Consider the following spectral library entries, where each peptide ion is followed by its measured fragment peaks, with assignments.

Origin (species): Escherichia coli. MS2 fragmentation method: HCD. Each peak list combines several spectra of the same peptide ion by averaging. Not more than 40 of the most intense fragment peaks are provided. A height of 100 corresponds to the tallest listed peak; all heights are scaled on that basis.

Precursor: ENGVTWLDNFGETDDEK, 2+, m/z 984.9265
136.062 30
147.113 11 y1
159.092 20 W immonium
226.082 47 b2-H2O
244.093 18 b2
258.145 25 y2-H2O
260.139 17 internal TW-CO
271.140 10 internal NGV
272.174 10
276.155 20 y2
283.104 57 b3-H2O
288.134 27 internal TW
301.114 77 b3
303.129 15
336.167 44
337.150 50
354.177 41
355.160 18
372.188 25 a4
382.172 22 b4-H2O
391.182 20 y3
400.183 14 b4
428.037 13
448.182 10 internal NFGE
465.209 28
466.191 18
483.220 41 b5-H2O
506.209 20 y4
607.257 50 y5
651.288 20
652.276 13
736.300 14 y6
793.321 74 y7
940.390 39 y8
1054.432 56 y9
1152.436 12 y10-NH3
1169.459 100 y10
1282.544 95 y11
1468.622 62 y12
1569.671 84 y13
Probability: 99%

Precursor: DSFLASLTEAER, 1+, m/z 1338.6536
97.368 7
112.087 11 R-NH3 immonium
120.081 7 F immonium
135.960 4
148.728 22
148.742 46
157.109 4 y1-H2O
158.092 7
175.119 100 y1
304.163 4 y2
332.124 7
350.134 11 b3
358.172 7
375.198 39 y3
463.217 10 b4
484.243 5
504.243 5 y4
516.252 4
521.083 25
523.084 3
532.246 6
534.256 9 b5
588.263 6
603.276 9 b6-H2O
605.295 3 y5
621.287 7 b6
645.326 4
716.359 9 b7-H2O
718.370 4 y6
788.381 4 y7-NH3
805.412 5 y7
817.410 6 b8-H2O
876.443 4 y8
946.460 5 b9-H2O
1205.620 5 y11-H2O
1223.625 97 y11
1294.635 15
1308.646 7
1320.641 39 parent-H2O
1321.626 21 parent-NH3
Probability: 99%